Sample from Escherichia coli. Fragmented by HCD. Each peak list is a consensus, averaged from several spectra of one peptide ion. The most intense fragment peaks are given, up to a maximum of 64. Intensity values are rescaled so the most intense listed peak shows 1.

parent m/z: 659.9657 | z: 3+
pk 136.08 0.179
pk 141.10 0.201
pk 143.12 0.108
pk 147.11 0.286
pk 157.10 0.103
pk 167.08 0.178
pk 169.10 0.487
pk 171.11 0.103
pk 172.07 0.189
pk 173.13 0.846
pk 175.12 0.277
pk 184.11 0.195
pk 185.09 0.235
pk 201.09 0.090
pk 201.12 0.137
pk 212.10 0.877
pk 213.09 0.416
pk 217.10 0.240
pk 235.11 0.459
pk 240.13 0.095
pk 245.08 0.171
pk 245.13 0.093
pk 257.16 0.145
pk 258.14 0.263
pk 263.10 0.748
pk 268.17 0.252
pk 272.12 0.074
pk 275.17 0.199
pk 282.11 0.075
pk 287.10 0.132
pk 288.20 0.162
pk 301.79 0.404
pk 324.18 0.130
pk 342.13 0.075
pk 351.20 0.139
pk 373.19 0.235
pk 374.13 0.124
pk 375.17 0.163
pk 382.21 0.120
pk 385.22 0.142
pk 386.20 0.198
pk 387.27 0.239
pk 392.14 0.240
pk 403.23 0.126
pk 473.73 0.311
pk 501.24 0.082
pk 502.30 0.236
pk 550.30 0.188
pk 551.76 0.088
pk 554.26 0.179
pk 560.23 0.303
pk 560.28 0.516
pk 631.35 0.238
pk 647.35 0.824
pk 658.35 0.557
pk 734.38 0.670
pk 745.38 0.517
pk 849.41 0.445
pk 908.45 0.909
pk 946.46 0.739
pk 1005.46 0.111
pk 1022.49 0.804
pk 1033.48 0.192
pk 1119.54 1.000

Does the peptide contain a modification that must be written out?
No, there is none to report.

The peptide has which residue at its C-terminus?
Residue: lysine (K).

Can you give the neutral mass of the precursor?
In daltons, 1976.875, from (m/z − 1.00728) × 3.

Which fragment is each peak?
147.11: y1+, 235.11: a2+, 257.16: y2-H2O+, 258.14: y2-NH3+, 263.10: b2+, 268.17: int PAV, 275.17: y2+, 287.10: int NGD, 324.18: y5++, 342.13: int DEP, 373.19: int PFQ, 374.13: b3-H2O+, 382.21: int PAVN, 385.22: y3-H2O+, 386.20: y3-NH3+, 392.14: b3+, 403.23: y3+, 473.73: y8++, 501.24: int PFQQ, 550.30: y4+, 554.26: int PAVNGD, 560.23: b5+, 647.35: y5+, 734.38: y6+, 849.41: y7+, 946.46: y8+, 1033.48: y9+

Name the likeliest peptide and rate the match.
1. FDEPAVNGDSPDSPFQQK (0.99)